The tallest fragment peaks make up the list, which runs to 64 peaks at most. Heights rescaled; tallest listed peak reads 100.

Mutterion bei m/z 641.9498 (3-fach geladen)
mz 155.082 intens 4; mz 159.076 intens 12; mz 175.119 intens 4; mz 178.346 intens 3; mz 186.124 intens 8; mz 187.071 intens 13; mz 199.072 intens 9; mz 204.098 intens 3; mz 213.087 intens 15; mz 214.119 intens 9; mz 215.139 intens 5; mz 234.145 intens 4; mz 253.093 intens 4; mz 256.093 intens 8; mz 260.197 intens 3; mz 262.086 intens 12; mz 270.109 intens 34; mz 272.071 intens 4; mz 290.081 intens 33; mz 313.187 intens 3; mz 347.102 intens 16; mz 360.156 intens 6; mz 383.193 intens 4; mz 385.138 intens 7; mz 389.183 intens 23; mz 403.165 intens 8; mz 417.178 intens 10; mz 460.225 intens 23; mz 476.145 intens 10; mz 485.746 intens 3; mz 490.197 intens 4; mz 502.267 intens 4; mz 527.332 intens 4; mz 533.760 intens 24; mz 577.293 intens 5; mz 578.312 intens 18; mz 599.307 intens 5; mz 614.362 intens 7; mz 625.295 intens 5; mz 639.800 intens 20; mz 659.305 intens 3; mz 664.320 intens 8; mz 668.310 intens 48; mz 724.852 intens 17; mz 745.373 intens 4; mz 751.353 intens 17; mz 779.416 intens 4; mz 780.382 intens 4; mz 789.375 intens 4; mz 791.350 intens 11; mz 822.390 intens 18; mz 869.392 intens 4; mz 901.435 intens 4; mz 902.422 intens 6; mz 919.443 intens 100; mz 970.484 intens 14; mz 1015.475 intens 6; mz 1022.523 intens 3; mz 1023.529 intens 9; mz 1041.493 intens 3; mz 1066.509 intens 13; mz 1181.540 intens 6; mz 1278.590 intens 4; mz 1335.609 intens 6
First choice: GEC[+57.0215]EIGPDFPASSC[+57.0215]NRK
Probability correct: 99%
Formula: C78H122N24O29S2 | Calculated monoisotopic mass: 1922.8251 Da | Matched intensity: 72% | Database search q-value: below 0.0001 | Residues whose order the peaks leave open: G1-E2, C14-K17
Peak assignments:
* 155.08 = int GP
* 159.08 = a2+
* 187.07 = b2+
* 213.09 = int PD
* 262.09 = int EC[+57.0215]-CO
* 270.11 = int GPD
* 272.07 = int EC[+57.0215]-H2O
* 290.08 = int EC[+57.0215]
* 347.10 = b3+
* 360.16 = int PDF
* 383.19 = int IGPD
* 403.17 = int C[+57.0215]EI
* 417.18 = int GPDF
* 460.23 = y8++
* 476.15 = b4+
* 533.76 = y9++
* 577.29 = y4+
* 639.80 = y11++
* 659.31 = y12-H2O++
* 664.32 = y5+
* 668.31 = y12++
* 724.85 = y13++
* 751.35 = y6+
* 789.38 = y14++
* 822.39 = y7+
* 869.39 = y15++
* 901.44 = y8-H2O+
* 902.42 = y8-NH3+
* 919.44 = y8+
* 1066.51 = y9+
* 1181.54 = y10+
* 1278.59 = y11+
* 1335.61 = y12+

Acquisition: The sample was obtained from Arabidopsis thaliana. The sample: material: whole seedlings; time: 11 days old. Digestion: trypsin. Which instrument and fragmentation? Orbitrap Fusion Lumos and HCD.